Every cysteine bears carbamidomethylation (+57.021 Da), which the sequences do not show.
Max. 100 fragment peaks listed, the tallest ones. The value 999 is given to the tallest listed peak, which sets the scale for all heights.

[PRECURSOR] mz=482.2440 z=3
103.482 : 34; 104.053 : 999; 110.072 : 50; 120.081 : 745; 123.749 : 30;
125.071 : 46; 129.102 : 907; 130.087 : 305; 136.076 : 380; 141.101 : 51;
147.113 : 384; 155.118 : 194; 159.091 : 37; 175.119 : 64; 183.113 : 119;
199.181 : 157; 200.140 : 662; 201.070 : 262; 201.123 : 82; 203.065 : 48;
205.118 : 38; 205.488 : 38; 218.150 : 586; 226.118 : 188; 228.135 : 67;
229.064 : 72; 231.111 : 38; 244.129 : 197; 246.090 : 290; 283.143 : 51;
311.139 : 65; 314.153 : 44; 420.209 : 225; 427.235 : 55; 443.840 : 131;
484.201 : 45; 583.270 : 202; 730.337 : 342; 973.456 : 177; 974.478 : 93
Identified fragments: 104.05 [Imm-M] | 120.08 [Imm-F] | 129.10 [y1-H2O] | 130.09 [y1-NH3] | 136.08 [Imm-Y] | 147.11 [y1] | 200.14 [y2-H2O] | 201.12 [y2-NH3] | 203.07 [SD internal] | 218.15 [y2] | 228.14 [NI internal] | 229.06 [b2-NH3] | 244.13 [DK internal] | 246.09 [b2] | 283.14 [FY-CO internal] | 311.14 [FY internal] | 420.21 [y4] | 583.27 [y5] | 730.34 [y6] | 973.46 [y8]
First choice: MNIIDKFYSDAK
Certainty: secure
Modifications: none
Precursor mass error: +2.3 ppm
Matched intensity: 80%
Precursor neutral mass: 1443.710 Da
Residues the ladder does not order: M1-N2, D5-K6, S9-D10

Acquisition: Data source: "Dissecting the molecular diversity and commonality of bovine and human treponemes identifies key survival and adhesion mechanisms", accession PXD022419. Experimental condition: material: cell pellet. The peptides come from proteins digested with trypsin. Run on Q Exactive.